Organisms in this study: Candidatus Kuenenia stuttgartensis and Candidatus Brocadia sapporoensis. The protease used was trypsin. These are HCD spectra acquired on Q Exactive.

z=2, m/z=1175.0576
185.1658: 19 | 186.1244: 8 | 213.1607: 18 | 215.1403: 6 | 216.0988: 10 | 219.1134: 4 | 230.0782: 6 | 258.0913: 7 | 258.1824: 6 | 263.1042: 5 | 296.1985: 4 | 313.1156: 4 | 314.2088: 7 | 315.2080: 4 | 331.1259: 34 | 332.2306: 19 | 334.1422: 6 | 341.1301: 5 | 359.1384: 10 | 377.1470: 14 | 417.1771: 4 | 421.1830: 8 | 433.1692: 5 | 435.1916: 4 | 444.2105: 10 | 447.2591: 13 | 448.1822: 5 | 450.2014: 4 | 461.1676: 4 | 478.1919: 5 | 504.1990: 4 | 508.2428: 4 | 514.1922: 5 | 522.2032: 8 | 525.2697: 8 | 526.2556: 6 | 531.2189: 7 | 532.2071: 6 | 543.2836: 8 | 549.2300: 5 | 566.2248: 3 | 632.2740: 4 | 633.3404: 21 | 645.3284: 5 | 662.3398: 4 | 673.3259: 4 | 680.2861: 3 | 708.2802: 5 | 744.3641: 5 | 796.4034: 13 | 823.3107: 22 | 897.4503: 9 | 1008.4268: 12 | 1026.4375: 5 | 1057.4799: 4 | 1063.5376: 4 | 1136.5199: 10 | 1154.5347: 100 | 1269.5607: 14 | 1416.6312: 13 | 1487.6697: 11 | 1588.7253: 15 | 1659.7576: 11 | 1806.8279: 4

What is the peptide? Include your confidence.
  VLTNDFATAFDPC[Carbamidomethyl]TYWDGKK	0.99

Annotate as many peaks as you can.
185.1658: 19 [a2] | 186.1244: 8 [int GK] | 213.1607: 18 [b2] | 215.1403: 6 [int LT] | 216.0988: 10 [int TN] | 219.1134: 4 [int FA] | 230.0782: 6 [int ND] | 258.0913: 7 [int PC[Carbamidomethyl]] | 258.1824: 6 [y2-NH3] | 263.1042: 5 [int DF] | 296.1985: 4 [b3-H2O] | 313.1156: 4 [int TND-H2O] | 314.2088: 7 [b3] | 315.2080: 4 [y3-NH3] | 331.1259: 34 [int TND] | 332.2306: 19 [y3] | 334.1422: 6 [int DFA] | 341.1301: 5 [int PC[Carbamidomethyl]T-H2O] | 359.1384: 10 [int PC[Carbamidomethyl]T] | 377.1470: 14 [int NDF] | 417.1771: 4 [none] | 421.1830: 8 [none] | 433.1692: 5 [none] | 435.1916: 4 [int DFAT] | 444.2105: 10 [int LTND] | 447.2591: 13 [y4] | 448.1822: 5 [int NDFA] | 450.2014: 4 [none] | 461.1676: 4 [none] | 478.1919: 5 [int TNDF] | 504.1990: 4 [none] | 508.2428: 4 [none] | 514.1922: 5 [none] | 522.2032: 8 [int PC[Carbamidomethyl]TY] | 525.2697: 8 [b5-H2O] | 526.2556: 6 [b5-NH3] | 531.2189: 7 [none] | 532.2071: 6 [none] | 543.2836: 8 [b5] | 549.2300: 5 [none] | 566.2248: 3 [int TYWD] | 632.2740: 4 [none] | 633.3404: 21 [y5] | 645.3284: 5 [none] | 662.3398: 4 [none] | 673.3259: 4 [b6-NH3] | 680.2861: 3 [none] | 708.2802: 5 [int PC[Carbamidomethyl]TYW] | 744.3641: 5 [b7-NH3] | 796.4034: 13 [y6] | 823.3107: 22 [int PC[Carbamidomethyl]TYWD] | 897.4503: 9 [y7] | 1008.4268: 12 [none] | 1026.4375: 5 [none] | 1057.4799: 4 [y8] | 1063.5376: 4 [none] | 1136.5199: 10 [y9-H2O] | 1154.5347: 100 [y9] | 1269.5607: 14 [y10] | 1416.6312: 13 [y11] | 1487.6697: 11 [y12] | 1588.7253: 15 [y13] | 1659.7576: 11 [y14] | 1806.8279: 4 [y15]

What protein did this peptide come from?
Hydrazine synthase subunit alpha (kuste2861, Q1Q0T2, Kuenenia stuttgartiensis), residues 98 to 117.

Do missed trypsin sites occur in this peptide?
Yes; the enzyme missed 1, after K19.

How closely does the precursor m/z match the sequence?
The calculated value is m/z 1175.0464, and the resulting error is +9.5 ppm.